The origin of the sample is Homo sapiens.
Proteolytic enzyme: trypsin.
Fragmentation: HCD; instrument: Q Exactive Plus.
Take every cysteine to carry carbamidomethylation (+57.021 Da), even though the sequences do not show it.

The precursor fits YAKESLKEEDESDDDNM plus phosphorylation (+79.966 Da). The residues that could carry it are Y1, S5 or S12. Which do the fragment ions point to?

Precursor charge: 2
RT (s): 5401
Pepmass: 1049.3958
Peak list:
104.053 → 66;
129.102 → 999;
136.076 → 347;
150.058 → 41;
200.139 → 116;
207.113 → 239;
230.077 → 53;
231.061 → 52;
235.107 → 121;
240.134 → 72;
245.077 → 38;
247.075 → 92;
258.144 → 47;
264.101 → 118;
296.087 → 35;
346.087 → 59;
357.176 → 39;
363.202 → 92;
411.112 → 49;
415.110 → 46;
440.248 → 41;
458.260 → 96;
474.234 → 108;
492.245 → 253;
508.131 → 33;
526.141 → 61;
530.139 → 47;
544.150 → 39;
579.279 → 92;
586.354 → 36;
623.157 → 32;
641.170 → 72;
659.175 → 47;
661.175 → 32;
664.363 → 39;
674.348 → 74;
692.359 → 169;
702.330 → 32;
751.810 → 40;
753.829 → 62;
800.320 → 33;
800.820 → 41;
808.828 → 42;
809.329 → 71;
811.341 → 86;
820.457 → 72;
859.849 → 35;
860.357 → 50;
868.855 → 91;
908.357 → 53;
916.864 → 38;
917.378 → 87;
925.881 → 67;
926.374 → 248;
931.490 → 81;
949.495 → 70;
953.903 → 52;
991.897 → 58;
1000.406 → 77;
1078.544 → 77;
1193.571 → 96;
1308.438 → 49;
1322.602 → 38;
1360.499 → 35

Looking at b5 at 579.279, b6 at 692.359 and b10 at 1193.571, the match is with S12, not with S5. The ions b2 at 235.107, b4 at 492.245 and b6 at 692.359 fit S12 and not Y1. So it is S12: YAKESLKEEDES(+79.97)DDDNM.

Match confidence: 0.99
Fragment assignments: 136.076 Y immonium, 492.245 b4, 207.113 a2, 692.359 b6, 235.107 b2, 264.101 y2, 200.139 int. AK, 474.234 b4-H2O, 1193.571 b10, 458.260 int. KESL, 579.279 b5, 247.075 y2-NH3, 363.202 b3, 868.855 b15-H3PO4++, 811.341 b14-H3PO4++, 931.490 b8-H2O, 1078.544 b9, 1000.406 precursor-H3PO4++, 674.348 b6-H2O, 240.134 int. KE-H2O, 820.457 b7, 949.495 b8, 925.881 b16-H3PO4++, 104.053 M immonium, 753.829 b13-H3PO4++, 346.087 int. DDD, 230.077 int. DN, 231.061 int. DD, 1308.438 y11-H3PO4, 258.144 int. KE, 150.058 y1, 664.363 a6, 1322.602 b11, 245.077 int. ED